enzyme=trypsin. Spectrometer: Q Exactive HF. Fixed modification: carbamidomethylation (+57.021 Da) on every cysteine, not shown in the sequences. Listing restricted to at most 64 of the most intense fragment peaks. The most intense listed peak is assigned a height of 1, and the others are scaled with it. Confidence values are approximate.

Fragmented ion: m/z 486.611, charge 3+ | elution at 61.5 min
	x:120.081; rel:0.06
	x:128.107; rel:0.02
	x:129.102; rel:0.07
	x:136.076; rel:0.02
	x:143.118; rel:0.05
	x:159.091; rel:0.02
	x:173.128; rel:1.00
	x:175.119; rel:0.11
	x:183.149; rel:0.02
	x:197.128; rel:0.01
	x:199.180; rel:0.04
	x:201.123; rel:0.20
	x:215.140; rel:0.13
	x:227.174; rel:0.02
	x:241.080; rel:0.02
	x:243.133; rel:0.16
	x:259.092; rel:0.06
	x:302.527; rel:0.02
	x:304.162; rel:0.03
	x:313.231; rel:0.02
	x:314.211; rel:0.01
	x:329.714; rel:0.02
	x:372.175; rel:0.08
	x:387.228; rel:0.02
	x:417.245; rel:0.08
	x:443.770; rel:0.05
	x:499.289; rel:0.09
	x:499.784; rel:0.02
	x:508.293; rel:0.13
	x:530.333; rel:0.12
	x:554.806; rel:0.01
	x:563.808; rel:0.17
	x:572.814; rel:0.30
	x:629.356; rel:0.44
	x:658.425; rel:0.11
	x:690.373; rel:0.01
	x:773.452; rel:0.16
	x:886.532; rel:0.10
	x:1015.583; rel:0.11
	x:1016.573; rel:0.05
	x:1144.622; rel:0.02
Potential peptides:
1) SLIEELDKLLER (confidence 99%)
Modified residues: none
Molecular formula: C64H112N16O22
Calculated mass: 1456.8137 Da
Intensity explained: 91%
Cleavages seen: 10 of 11
Observed mass: 1456.811 Da
Stretches of unproven order: S1-L2
Ion assignments:
	x:120.081; rel:0.06; label:none
	x:128.107; rel:0.02; label:none
	x:129.102; rel:0.07; label:none
	x:136.076; rel:0.02; label:none
	x:143.118; rel:0.05; label:none
	x:159.091; rel:0.02; label:none
	x:173.128; rel:1.00; label:a2
	x:175.119; rel:0.11; label:y1
	x:183.149; rel:0.02; label:none
	x:197.128; rel:0.01; label:none
	x:199.180; rel:0.04; label:LI-CO internal
	x:201.123; rel:0.20; label:b2
	x:215.140; rel:0.13; label:IE-CO internal
	x:227.174; rel:0.02; label:LI internal
	x:241.080; rel:0.02; label:EE-H2O internal
	x:243.133; rel:0.16; label:IE internal
	x:259.092; rel:0.06; label:EE internal
	x:302.527; rel:0.02; label:none
	x:304.162; rel:0.03; label:y2
	x:313.231; rel:0.02; label:none
	x:314.211; rel:0.01; label:b3
	x:329.714; rel:0.02; label:y5²⁺
	x:372.175; rel:0.08; label:IEE internal
	x:387.228; rel:0.02; label:y6²⁺
	x:417.245; rel:0.08; label:y3
	x:443.770; rel:0.05; label:y7²⁺
	x:499.289; rel:0.09; label:y8-H2O²⁺
	x:499.784; rel:0.02; label:y8-NH3²⁺
	x:508.293; rel:0.13; label:y8²⁺
	x:530.333; rel:0.12; label:y4
	x:554.806; rel:0.01; label:none
	x:563.808; rel:0.17; label:y9-H2O²⁺
	x:572.814; rel:0.30; label:y9²⁺
	x:629.356; rel:0.44; label:y10²⁺
	x:658.425; rel:0.11; label:y5
	x:690.373; rel:0.01; label:none
	x:773.452; rel:0.16; label:y6
	x:886.532; rel:0.10; label:y7
	x:1015.583; rel:0.11; label:y8
	x:1016.573; rel:0.05; label:none
	x:1144.622; rel:0.02; label:y9